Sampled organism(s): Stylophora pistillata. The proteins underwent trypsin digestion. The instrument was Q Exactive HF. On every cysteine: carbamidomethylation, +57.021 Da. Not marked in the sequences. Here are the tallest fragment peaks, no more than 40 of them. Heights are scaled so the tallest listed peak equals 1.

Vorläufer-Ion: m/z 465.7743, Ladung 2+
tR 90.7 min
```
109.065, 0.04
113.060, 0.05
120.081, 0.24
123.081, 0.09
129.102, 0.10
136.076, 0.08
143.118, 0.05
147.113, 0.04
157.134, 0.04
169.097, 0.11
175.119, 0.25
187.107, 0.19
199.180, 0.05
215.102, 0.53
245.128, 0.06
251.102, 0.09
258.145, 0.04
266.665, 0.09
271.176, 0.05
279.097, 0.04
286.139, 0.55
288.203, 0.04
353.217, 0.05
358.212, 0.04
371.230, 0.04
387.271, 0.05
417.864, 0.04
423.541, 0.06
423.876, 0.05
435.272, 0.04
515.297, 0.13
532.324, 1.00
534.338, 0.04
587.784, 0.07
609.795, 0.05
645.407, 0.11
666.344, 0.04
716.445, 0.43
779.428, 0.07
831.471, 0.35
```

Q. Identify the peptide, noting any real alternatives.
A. VDALPFLR
Probability: 99%

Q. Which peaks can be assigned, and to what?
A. 120.081: imm. F, 175.119: y1, 187.107: a2, 215.102: b2, 245.128: int. PF, 258.145: a3, 266.665: y4²⁺, 271.176: y2-NH3, 286.139: b3, 288.203: y2, 358.212: int. LPF, 435.272: y3, 515.297: y4-NH3, 532.324: y4, 645.407: y5, 716.445: y6, 831.471: y7

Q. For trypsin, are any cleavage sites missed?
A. There are none.

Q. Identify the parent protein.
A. Collagen alpha-3(VI) chain (COL6A3, A0A2B4RUX8), residues 7400 to 7407.

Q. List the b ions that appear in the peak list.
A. b2 and b3.